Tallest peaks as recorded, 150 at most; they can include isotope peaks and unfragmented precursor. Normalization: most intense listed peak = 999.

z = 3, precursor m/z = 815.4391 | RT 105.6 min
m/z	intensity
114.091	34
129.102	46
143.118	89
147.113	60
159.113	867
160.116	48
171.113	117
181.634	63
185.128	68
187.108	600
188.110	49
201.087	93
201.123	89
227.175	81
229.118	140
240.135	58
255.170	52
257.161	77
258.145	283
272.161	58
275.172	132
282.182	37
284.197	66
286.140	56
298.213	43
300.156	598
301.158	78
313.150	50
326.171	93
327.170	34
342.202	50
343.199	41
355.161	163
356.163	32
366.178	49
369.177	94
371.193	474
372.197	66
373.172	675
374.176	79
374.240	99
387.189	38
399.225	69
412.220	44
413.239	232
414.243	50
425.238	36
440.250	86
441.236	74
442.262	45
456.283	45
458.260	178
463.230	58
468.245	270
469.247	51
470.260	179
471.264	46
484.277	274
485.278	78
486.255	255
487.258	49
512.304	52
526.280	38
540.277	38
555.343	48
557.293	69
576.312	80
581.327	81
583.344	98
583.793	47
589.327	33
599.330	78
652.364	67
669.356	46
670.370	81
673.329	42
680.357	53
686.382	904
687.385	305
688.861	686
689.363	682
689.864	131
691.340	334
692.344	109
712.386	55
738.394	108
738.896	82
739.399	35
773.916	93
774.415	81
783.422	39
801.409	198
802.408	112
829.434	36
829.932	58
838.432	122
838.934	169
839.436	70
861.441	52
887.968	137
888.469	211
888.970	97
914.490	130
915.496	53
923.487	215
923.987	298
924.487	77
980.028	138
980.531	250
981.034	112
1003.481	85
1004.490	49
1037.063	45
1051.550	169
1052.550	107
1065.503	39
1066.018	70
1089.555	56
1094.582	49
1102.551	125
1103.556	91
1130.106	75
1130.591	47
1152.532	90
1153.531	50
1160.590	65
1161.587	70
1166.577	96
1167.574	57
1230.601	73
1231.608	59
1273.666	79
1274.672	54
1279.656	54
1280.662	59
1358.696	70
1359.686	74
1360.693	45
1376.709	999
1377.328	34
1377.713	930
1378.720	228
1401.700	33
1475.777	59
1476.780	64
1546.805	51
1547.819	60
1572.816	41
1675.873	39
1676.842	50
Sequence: SVADIIAVEAVPLDHIDPSQVQK
P(correct): 99%
Modified residues: none | Chemical formula: C108H178N28O36 | Calculated monoisotopic mass: 2443.2959 Da | Precursor mass error: -0.2 ppm | Intensity explained: 84% | Backbone bonds with an ion: 20 of 22 | Source protein: ATP synthase subunit delta', mitochondrial (At5g47030, Q96252) | Taxon: Arabidopsis thaliana | Precursor neutral mass: 2443.295 Da | Termini: one end was not made by the enzyme | Residues the ladder does not order: S1-V2, S19-Q20
Explained peaks: [(129.102, "y1-H2O"), (143.118, "internal VA-CO"), (147.113, "y1"), (159.113, "a2"), (160.116, "a2+i"), (171.113, "internal VA"), (185.128, "internal IA"), (187.108, "b2"), (188.110, "b2+i"), (201.087, "internal EA"), (201.123, "internal DI-CO"), (227.175, "internal II"), (229.118, "internal DI"), (240.135, "b3-H2O"), (257.161, "y2-H2O"), (258.145, "b3"), (275.172, "y2"), (284.197, "internal IAV"), (286.140, "internal VAD"), (298.213, "internal IIA"), (300.156, "internal ADI"), (301.158, "internal ADI+i"), (313.150, "internal PSQ"), (326.171, "internal PLD"), (342.202, "internal DII"), (355.161, "b4-H2O"), (356.163, "b4-H2O+i"), (366.178, "internal LDH"), (371.193, "internal AVEA"), (372.197, "internal AVEA+i"), (373.172, "b4"), (374.176, "b4+i"), (374.240, "y3"), (399.225, "internal VADI"), (412.220, "internal PSQV"), (413.239, "internal ADII"), (414.243, "internal ADII+i"), (425.238, "internal VPLD"), (458.260, "a5"), (463.230, "internal PLDH"), (468.245, "b5-H2O"), (469.247, "b5-H2O+i"), (486.255, "b5"), (487.258, "b5+i"), (526.280, "y9(2+)"), (540.277, "internal PSQVQ"), (576.312, "internal PLDHI"), (581.327, "b6-H2O"), (583.793, "y10(2+)"), (589.327, "y5"), (652.364, "b7-H2O"), (669.356, "y6-NH3"), (670.370, "b7"), (680.357, "y12-NH3(2+)"), (686.382, "y6"), (687.385, "y6+i"), (688.861, "y12(2+)"), (689.363, "y12(2+)+i"), (689.864, "y12(2+)+2i"), (691.340, "internal PLDHID"), (692.344, "internal PLDHID+i"), (738.394, "y13(2+)"), (738.896, "y13(2+)+i"), (739.399, "y13(2+)+2i"), (773.916, "y14(2+)"), (774.415, "y14(2+)+i"), (801.409, "y7"), (802.408, "y7+i"), (829.434, "y15-H2O(2+)"), (829.932, "y15-H2O(2+)+i"), (838.432, "y15(2+)"), (838.934, "y15(2+)+i"), (839.436, "y15(2+)+2i"), (887.968, "y16(2+)"), (888.469, "y16(2+)+i"), (888.970, "y16(2+)+2i"), (914.490, "y8"), (915.496, "y8+i"), (923.487, "y17(2+)"), (923.987, "y17(2+)+i"), (924.487, "y17(2+)+2i"), (980.028, "y18(2+)"), (980.531, "y18(2+)+i"), (981.034, "y18(2+)+2i"), (1051.550, "y9"), (1052.550, "y9+i"), (1166.577, "y10"), (1167.574, "y10+i"), (1279.656, "y11"), (1280.662, "y11+i"), (1358.696, "y12-H2O"), (1359.686, "y12-NH3"), (1360.693, "y12-NH3+i"), (1376.709, "y12"), (1377.713, "y12+i"), (1378.720, "y12+2i"), (1475.777, "y13"), (1476.780, "y13+i"), (1546.805, "y14"), (1547.819, "y14+i"), (1675.873, "y15")]

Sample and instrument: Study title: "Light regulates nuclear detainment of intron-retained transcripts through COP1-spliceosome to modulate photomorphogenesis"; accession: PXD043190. The material is from Arabidopsis thaliana. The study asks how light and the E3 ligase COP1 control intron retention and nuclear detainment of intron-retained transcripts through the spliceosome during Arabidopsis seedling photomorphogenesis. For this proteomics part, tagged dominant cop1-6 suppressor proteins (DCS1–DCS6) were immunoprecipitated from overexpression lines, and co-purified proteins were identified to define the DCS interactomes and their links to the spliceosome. Conditions of this sample: genotype: DCS3 overexpression (HA tag); treatment: immunoprecipitation bait DCS3 (HA tag). Enzymatic digestion was performed using trypsin. The measurements used Orbitrap Fusion as the mass spectrometer and HCD for fragmentation.